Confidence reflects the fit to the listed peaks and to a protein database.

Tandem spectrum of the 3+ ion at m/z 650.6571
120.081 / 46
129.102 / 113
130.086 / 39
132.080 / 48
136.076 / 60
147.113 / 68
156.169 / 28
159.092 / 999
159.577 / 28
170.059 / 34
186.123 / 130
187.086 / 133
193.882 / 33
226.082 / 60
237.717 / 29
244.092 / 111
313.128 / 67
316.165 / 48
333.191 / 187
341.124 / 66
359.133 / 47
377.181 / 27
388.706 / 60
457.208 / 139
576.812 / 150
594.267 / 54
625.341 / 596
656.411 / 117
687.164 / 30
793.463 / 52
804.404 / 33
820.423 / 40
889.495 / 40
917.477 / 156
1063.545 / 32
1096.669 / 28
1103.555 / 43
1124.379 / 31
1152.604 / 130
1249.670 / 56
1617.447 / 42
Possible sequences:
- DGWENVPPFDHPLIWK 90%
Chemical formula: C94H128N22O24
Theoretical neutral mass: 1948.9472 Da
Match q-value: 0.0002
Organism: Homo sapiens
Precursor neutral mass: 1948.949 Da
Peak labels: y1 = 147.11; y2 = 333.19; y5 = 656.41; y6 = 793.46; y9++ = 576.81; y10 = 1249.67; y10++ = 625.34; b3 = 359.13; y1-H2O = 129.10; y1-NH3 = 130.09; y2-NH3 = 316.17; b3-H2O = 341.12; internal-EN-H2O = 226.08; internal-EN = 244.09; internal-PPFD = 457.21; internal-PPFDH = 594.27; imm. F = 120.08; imm. W = 159.09

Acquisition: Biological source: Homo sapiens. Sample details: run type: fraction series; material: kidney cortex biopsy, pooled; fraction: gel slice 16. Proteolysis was carried out with trypsin. The mass spectrometer used for acquisition was Q Exactive HF.